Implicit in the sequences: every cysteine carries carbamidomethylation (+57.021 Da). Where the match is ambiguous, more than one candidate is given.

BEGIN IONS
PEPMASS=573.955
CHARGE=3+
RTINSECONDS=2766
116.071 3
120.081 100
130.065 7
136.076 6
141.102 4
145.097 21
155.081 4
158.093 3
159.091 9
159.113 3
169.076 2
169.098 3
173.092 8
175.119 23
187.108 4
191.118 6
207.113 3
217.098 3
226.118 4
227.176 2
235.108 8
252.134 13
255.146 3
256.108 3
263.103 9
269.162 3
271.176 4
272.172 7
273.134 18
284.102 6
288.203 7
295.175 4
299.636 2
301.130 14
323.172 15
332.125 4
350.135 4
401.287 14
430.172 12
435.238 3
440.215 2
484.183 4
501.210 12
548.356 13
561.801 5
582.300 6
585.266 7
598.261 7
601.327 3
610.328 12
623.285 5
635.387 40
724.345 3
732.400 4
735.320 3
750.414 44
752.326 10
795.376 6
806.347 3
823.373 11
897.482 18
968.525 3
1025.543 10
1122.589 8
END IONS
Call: NWEAPPGAFDSFLLR
Confidence in the match: confident
Monoisotopic mass: 1718.8417 Da | Precursor neutral mass: 1718.843 Da
Ion assignments:
ion	m/z
imm. F	120.081
int AP-CO	141.102
int PG	155.081
y_1-NH3	158.093
imm. W	159.091
int AP	169.098
y_1	175.119
int SF-CO	207.113
int SF-H2O	217.098
int PGA	226.118
int LL	227.176
int SF	235.108
int PPG	252.134
int FD	263.103
y_2-NH3	271.176
a_2	273.134
b_2-NH3	284.102
y_2	288.203
b_2	301.130
int APPG	323.172
int FDS-H2O	332.125
int FDS	350.135
y_3	401.287
b_3	430.172
b_4-NH3	484.183
b_4	501.210
y_4	548.356
y_10 2+	561.801
int PPGAFD	585.266
b_5	598.261
y_11-H2O 2+	601.327
y_11 2+	610.328
y_5	635.387
y_6-H2O	732.400
y_6	750.414
a_8	795.376
b_8-NH3	806.347
b_8	823.373
y_7	897.482
y_8	968.525
y_9	1025.543
y_10	1122.589

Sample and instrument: The sample was obtained from Homo sapiens. Experimental condition: material: urine; clinical group: healthy; extract: protein fraction (ultrafiltration retentate, digested); fraction: fraction 3-5; method: LC-MS/MS, Q Exactive. MS2 fragmentation method: HCD.